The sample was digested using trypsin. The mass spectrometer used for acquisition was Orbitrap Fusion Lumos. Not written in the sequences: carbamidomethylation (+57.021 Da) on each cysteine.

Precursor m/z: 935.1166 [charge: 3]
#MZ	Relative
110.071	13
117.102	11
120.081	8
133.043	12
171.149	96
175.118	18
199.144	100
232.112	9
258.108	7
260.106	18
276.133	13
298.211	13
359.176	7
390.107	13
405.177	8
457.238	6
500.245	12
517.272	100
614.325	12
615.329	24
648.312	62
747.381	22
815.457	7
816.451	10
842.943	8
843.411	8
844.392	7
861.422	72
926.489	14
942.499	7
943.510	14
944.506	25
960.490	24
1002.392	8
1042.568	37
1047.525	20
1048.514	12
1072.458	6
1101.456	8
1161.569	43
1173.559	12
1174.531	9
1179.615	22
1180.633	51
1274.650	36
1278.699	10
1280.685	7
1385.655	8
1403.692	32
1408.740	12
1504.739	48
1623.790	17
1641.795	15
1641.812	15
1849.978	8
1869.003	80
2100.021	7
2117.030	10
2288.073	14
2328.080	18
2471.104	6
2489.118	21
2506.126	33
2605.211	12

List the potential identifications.
#1 VVVCGGDSTSSLHTELNSVNVMPSASR (99%)

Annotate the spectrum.
175.118 = y1 | 517.272 = y5 | 648.312 = y6 | 747.381 = y7 | 861.422 = y8 | 960.490 = y9 | 1047.525 = y10 | 1161.569 = y11 | 1274.650 = y12 | 1403.692 = y13 | 1504.739 = y14 | 1641.795 = y15 | 2117.030 = y20 | 1173.559 = y23 2+ | 2506.126 = y24 | 2605.211 = y25 | 199.144 = b2 | 298.211 = b3 | 500.245 = y5-NH3 | 843.411 = y8-H2O | 844.392 = y8-NH3 | 1623.790 = y15-H2O | 2328.080 = y23-H2O | 2489.118 = y24-NH3 | 171.149 = a2 | 232.112 = VC-CO internal | 260.106 = VC internal | 359.176 = VVC internal | 390.107 = CGGD internal | 110.071 = imm(H) | 133.043 = imm(C(cam))

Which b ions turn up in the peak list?
b2 and b3.

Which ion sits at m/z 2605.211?
The annotation at m/z 2605.211 is y25, which stands for the last 25 residues (VCGGDSTSSLHTELNSVNVMPSASR), charge 1+.

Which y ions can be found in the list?
y1, y5, y6, y7, y8, y9, y10, y11, y12, y13, y14, y15, y20, y23, y24 and y25.